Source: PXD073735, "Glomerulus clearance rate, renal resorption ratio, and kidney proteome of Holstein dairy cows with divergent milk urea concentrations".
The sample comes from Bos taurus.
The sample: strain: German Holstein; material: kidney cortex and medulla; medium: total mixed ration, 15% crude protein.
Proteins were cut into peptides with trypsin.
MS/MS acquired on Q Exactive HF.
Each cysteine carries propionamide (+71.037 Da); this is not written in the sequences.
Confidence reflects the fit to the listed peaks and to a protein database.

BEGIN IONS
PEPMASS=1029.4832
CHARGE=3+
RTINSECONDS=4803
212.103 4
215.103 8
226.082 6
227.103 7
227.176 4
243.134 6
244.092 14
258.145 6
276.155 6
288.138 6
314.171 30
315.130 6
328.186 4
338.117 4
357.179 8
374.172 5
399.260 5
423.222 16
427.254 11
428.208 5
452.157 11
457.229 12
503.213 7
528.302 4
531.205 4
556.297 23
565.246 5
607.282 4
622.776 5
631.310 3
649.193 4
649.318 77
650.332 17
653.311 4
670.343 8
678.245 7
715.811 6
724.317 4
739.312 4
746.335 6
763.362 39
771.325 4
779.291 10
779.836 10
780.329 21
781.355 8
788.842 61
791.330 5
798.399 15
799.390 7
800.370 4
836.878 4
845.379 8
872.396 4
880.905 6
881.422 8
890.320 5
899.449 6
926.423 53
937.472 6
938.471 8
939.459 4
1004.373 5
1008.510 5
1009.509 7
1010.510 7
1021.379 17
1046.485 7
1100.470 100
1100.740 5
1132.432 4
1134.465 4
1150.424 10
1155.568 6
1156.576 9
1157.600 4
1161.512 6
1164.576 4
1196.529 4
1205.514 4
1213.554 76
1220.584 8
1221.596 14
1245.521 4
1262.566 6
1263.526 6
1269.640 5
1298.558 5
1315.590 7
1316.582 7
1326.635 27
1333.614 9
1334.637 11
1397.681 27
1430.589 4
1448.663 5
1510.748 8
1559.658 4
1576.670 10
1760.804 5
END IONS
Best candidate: VDVLENQTM(+15.99)DTANELAILCYNPEFEK
Reliability: secure, 99%
Molecular formula: C133H208N32O48S2
Mass error: +0.6 ppm
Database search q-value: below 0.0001
Neutral mass: 3085.428 Da
Annotated peaks:
276.155,y2
423.222,y3
649.318,y5
763.362,y6
926.423,y7
1100.470,y8
1213.554,y9
607.282,y9^2
1326.635,y10
1397.681,y11
1510.748,y12
215.103,b2
314.171,b3
427.254,b4
556.297,b5
670.343,b6
798.399,b7
899.449,b8
1046.485,b9
1161.512,b10
1262.566,b11
1333.614,b12
1576.670,b14
1760.804,b16
258.145,y2-H2O
631.310,y5-H2O
746.335,y6-NH3
1196.529,y9-NH3
653.311,b6-NH3
1245.521,b11-NH3
1315.590,b12-H2O
1316.582,b12-NH3
1430.589,b13-NH3
1559.658,b14-NH3
399.260,a4
528.302,a5
212.103,int NP
226.082,int EN-H2O
227.103,int PE
227.176,int IL
243.134,int LE
244.092,int EN
288.138,int LC
315.130,int ANE
328.186,int DVL
338.117,int CY
357.179,int LEN
374.172,int PEF
452.157,int CYN
457.229,int DVLE
503.213,int PEFE
565.246,int LCYN